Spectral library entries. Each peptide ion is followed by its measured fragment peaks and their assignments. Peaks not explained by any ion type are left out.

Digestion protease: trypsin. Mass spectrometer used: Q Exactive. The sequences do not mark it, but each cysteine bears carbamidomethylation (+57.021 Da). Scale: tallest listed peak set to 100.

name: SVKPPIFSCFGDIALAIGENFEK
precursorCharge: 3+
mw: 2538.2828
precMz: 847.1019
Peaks
m/z 120.081, Int. 30.5 [immonium F]
m/z 129.102, Int. 100.0 [y1-H2O]
m/z 133.044, Int. 5.4 [immonium C(cam)]
m/z 147.113, Int. 8.8 [y1]
m/z 157.133, Int. 6.9 [int(IA-CO)]
m/z 159.113, Int. 19.7 [a2]
m/z 185.128, Int. 9.5 [int(IA)]
m/z 187.108, Int. 6.1 [b2]
m/z 276.155, Int. 8.3 [y2]
m/z 308.196, Int. 7.1 [int(PPI)]
m/z 423.225, Int. 10.5 [y3]
m/z 436.290, Int. 7.8 [int(KPPI)]
m/z 455.263, Int. 10.3 [int(PPIF)]
m/z 537.265, Int. 10.4 [y4]
m/z 666.302, Int. 8.8 [y5]
m/z 723.330, Int. 80.7 [y6]
m/z 836.416, Int. 46.0 [y7]
m/z 907.455, Int. 72.9 [y8]
m/z 1016.534, Int. 6.9 [b9]
m/z 1020.529, Int. 39.4 [y9]
m/z 1091.577, Int. 39.8 [y10]
m/z 1335.628, Int. 23.3 [b12]
//
Assignment confidence: firm